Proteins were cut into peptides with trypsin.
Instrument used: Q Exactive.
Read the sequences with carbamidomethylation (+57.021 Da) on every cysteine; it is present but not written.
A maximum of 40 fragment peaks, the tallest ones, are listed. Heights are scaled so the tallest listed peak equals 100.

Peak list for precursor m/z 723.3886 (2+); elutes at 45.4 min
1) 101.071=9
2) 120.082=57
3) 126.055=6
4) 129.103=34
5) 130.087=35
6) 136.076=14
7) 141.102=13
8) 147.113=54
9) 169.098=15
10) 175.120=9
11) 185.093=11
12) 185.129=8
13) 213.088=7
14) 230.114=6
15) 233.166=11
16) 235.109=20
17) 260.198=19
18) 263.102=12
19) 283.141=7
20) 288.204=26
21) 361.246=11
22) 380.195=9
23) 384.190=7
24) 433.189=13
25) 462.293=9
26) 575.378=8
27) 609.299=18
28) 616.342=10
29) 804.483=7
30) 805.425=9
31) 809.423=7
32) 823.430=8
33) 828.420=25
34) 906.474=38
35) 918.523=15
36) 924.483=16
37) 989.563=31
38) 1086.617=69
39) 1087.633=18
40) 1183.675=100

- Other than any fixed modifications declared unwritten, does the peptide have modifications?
  No, there is none to report.

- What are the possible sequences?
  FDPPANTQLTTIK (secure)

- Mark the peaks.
  y11 1183.68 | y10 1086.62 | immonium F 120.08 | y1 147.11 | y1-17 130.09 | y1-18 129.10 | y9 989.56 | a2 235.11 | y2 260.20 | int. PPANTQ 609.30 | y8 918.52 | int. PA 169.10 | int. PA-28 141.10 | b2 263.10 | y3 361.25 | int. DP-28 185.09 | immonium Q 101.07 | y4 462.29 | int. PPAN 380.20 | y5 575.38 | int. DP 213.09 | int. PANT 384.19 | y7 804.48 | int. PAN 283.14 | int. TQ 230.11